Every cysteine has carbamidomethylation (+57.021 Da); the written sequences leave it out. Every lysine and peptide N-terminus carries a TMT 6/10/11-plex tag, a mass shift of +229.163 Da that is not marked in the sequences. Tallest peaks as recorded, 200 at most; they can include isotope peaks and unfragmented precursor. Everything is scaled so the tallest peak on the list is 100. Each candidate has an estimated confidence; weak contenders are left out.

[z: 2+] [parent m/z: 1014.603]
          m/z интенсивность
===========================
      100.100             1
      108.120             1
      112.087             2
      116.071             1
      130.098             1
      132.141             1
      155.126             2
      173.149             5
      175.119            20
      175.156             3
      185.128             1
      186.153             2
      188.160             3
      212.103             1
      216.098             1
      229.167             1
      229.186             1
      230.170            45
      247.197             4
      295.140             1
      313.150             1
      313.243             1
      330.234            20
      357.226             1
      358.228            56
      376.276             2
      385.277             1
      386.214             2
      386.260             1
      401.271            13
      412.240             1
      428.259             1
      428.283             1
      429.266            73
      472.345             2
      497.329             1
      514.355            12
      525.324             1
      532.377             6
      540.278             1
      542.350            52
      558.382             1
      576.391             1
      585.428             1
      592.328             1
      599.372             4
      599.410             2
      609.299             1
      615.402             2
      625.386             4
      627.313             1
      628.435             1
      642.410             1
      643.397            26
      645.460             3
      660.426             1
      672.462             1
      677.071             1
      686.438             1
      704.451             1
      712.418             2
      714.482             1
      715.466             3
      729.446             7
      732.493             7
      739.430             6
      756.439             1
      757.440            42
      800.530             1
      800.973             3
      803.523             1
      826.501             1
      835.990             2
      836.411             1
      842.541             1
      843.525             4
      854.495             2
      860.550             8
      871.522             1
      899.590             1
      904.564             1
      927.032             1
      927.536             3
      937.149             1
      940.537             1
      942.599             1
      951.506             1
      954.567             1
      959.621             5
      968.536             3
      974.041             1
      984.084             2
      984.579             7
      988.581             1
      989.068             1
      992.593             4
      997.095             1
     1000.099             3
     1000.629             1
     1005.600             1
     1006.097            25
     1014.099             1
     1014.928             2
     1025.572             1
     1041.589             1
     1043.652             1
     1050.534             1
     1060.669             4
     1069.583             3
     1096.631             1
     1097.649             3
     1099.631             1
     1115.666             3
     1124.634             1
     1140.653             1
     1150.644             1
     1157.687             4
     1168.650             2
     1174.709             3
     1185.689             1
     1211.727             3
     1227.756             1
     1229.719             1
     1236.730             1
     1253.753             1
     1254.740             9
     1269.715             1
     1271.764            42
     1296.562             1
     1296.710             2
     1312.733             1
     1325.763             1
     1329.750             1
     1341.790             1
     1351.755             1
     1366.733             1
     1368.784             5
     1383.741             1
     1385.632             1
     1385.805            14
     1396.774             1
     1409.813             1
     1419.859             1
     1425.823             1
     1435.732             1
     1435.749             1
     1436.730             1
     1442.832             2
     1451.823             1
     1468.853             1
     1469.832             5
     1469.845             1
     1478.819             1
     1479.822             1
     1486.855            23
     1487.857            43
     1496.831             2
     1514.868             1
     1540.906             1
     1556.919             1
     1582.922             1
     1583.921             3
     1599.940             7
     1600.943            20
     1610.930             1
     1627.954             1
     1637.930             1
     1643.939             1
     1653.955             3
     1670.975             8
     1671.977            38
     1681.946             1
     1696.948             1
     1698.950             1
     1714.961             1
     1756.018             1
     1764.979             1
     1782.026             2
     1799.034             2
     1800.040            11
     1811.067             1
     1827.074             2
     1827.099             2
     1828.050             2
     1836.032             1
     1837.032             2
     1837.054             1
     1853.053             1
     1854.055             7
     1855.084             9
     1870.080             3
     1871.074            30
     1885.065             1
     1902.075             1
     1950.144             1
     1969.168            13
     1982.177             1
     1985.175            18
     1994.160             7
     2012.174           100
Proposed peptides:
  QAITNPNTVQSIKR - firm
Modifications: only the fixed ones | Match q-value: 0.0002 | Precursor neutral mass: 2027.191 Da
Marked peaks:
175.119,y1+
532.377,y2+
645.460,y3+
732.493,y4+
860.550,y5+
959.621,y6+
1060.669,y7+
1174.709,y8+
1271.764,y9+
1385.805,y10+
1486.855,y11+
1599.940,y12+
1670.975,y13+
835.990,y13++
358.228,b1+
429.266,b2+
542.350,b3+
643.397,b4+
757.440,b5+
854.495,b6+
968.536,b7+
1069.583,b8+
1168.650,b9+
1296.710,b10+
1383.741,b11+
1496.831,b12+
628.435,y3-NH3+
714.482,y4-H2O+
715.466,y4-NH3+
842.541,y5-H2O+
843.525,y5-NH3+
942.599,y6-NH3+
1157.687,y8-NH3+
1253.753,y9-H2O+
1254.740,y9-NH3+
1368.784,y10-NH3+
1468.853,y11-H2O+
1469.832,y11-NH3+
1582.922,y12-NH3+
1653.955,y13-NH3+
412.240,b2-NH3+
525.324,b3-NH3+
625.386,b4-H2O+
739.430,b5-H2O+
951.506,b7-NH3+
1150.644,b9-H2O+
1478.819,b12-H2O+
1837.054,b13-NH3+
330.234,a1+
401.271,a2+
514.355,a3+
615.402,a4+
729.446,a5+
826.501,a6+
940.537,a7+
1041.589,a8+
1140.653,a9+
1005.600,precursor-H2O++
1006.097,precursor-NH3++
185.128,int(AI)
212.103,int(NP)
216.098,int(TN)
295.140,int(TNP-H2O)
313.150,int(TNP)
540.278,int(PNTVQ)
558.382,int(SIK)
627.313,int(PNTVQS)
686.438,int(QSIK)
112.087,imm. R-NH3
230.170,tag ion
1469.845,y11-H2O+ isotope

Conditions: This sample is of Staphylococcus aureus origin. Digestion enzyme: trypsin. MS used: Q Exactive.